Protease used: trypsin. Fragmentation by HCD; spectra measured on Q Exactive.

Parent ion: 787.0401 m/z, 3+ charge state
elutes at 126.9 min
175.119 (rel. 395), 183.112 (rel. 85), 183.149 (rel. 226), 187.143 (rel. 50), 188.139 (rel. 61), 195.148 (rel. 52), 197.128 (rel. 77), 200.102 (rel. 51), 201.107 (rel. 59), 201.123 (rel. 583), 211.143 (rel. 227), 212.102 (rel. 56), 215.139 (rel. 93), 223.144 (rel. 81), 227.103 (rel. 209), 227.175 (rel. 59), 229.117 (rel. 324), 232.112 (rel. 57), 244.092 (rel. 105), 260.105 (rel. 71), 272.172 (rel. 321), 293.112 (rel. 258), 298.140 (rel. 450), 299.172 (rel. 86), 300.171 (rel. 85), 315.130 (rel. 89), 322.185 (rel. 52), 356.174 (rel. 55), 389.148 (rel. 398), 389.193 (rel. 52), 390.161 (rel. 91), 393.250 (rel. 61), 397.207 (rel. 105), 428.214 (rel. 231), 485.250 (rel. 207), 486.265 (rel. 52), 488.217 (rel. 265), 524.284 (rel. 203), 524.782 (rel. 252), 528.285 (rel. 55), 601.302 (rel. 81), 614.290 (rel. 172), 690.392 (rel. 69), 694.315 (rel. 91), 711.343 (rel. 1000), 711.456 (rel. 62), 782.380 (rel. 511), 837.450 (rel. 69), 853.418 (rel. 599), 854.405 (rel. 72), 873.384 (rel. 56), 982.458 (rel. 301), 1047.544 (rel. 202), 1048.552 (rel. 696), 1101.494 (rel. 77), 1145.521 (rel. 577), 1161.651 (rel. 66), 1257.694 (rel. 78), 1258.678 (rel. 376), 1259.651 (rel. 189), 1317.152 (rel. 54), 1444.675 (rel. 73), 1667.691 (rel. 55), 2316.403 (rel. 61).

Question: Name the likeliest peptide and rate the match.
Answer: DLC[+57.0215]VIDAQWLYEAAPEYFR [99%]

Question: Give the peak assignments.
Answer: y1+ (175.119) | y2+ (322.185) | y3+ (485.250) | y4+ (614.290) | y5+ (711.343) | y5++ (356.174) | y6+ (782.380) | y7+ (853.418) | y8+ (982.458) | y9+ (1145.521) | y11+ (1444.675) | b2+ (229.117) | b3+ (389.148) | b4+ (488.217) | b5+ (601.302) | b9+ (1101.494) | y5-NH3+ (694.315) | a2+ (201.123) | AQ internal (200.102) | PE internal (227.103) | C[+57.0215]V-CO internal (232.112) | C[+57.0215]V internal (260.105) | WL-CO internal (272.172) | YE internal (293.112) | APE internal (298.140) | WL internal (300.171) | DAQ internal (315.130) | IDAQ internal (428.214)